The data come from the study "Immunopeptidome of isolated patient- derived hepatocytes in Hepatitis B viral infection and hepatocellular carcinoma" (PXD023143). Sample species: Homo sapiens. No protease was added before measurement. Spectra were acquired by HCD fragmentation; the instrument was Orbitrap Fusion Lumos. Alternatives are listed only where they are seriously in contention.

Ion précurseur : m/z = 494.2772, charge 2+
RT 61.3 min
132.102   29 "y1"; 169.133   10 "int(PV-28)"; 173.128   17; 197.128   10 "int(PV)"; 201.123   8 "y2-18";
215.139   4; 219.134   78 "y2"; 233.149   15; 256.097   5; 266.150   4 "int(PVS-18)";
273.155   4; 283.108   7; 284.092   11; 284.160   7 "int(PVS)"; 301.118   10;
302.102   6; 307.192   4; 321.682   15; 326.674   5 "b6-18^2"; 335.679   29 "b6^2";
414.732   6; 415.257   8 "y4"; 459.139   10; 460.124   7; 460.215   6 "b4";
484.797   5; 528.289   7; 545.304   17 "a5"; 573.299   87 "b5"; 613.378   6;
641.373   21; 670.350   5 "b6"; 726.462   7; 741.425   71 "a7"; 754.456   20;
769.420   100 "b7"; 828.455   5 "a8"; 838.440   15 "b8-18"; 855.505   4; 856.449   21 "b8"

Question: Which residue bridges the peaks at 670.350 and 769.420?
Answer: gap=99.070; residue=valine (V); residue mass=99.068

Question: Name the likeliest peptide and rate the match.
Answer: TRDSLPVSL [near certain]

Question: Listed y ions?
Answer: y1, y2 and y4.